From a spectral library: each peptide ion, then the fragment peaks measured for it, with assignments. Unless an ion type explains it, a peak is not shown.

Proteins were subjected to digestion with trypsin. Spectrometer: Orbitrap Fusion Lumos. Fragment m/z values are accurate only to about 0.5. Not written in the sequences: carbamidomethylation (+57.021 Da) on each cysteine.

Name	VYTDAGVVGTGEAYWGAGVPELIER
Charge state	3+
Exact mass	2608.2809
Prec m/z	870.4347
# m/z	Height	Ion
159.06	12	Imm-W
235.19	3	a(2)
263.19	3	b(2)
378.76	15	y(6)^2+
530.30	6	y(4)
532.38	3	b(5)-H2O
550.34	5	b(5)
579.29	5	a(6)
607.33	8	b(6)
688.38	6	b(7)-H2O
706.41	15	b(7)
739.52	5	y(6)-NH3
756.44	100	y(6)
787.46	4	b(8)-H2O
805.44	8	b(8)
855.58	11	y(7)
912.57	44	y(8)
983.62	19	y(9)
1020.71	4	b(11)
1040.63	75	y(10)
1149.52	4	b(12)
1202.57	9	b(13)-H2O
1220.67	11	b(13)
1226.71	31	y(11)
1365.69	7	b(14)-H2O
1383.77	9	b(14)
1389.86	12	y(12)
1460.89	6	y(13)
P(correct): 99%

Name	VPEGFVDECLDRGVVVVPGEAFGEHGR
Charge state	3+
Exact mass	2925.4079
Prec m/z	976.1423
# m/z	Height	Ion
502.40	4	a(5)
529.13	23	y(10)^2+
530.40	6	b(5)
702.47	4	y(6)
737.93	9	b(13)^2+
773.66	13	y(7)
787.47	17	b(14)^2+
833.58	8	y(16)^2+
836.99	21	b(15)^2+
886.83	21	b(16)^2+
959.57	8	y(9)
1027.88	9	y(19)^2+
1039.58	5	y(10)-NH3
1056.60	100	y(10)
1092.41	21	y(20)^2+
1140.83	4	y(21)-H2O^2+
1149.86	40	y(21)^2+
1155.68	16	y(11)
1199.42	33	y(22)^2+
1254.74	12	y(12)
1272.94	15	y(23)^2+
1301.44	56	y(24)^2+
1353.78	7	y(13)
1356.96	12	y(25)-H2O^2+
1365.98	53	y(25)^2+
1414.41	19	y(26)^2+
1474.73	4	b(13)
1573.79	6	b(14)
1672.85	8	b(15)
1771.93	11	b(16)
1870.97	9	b(17)
P(correct): 99%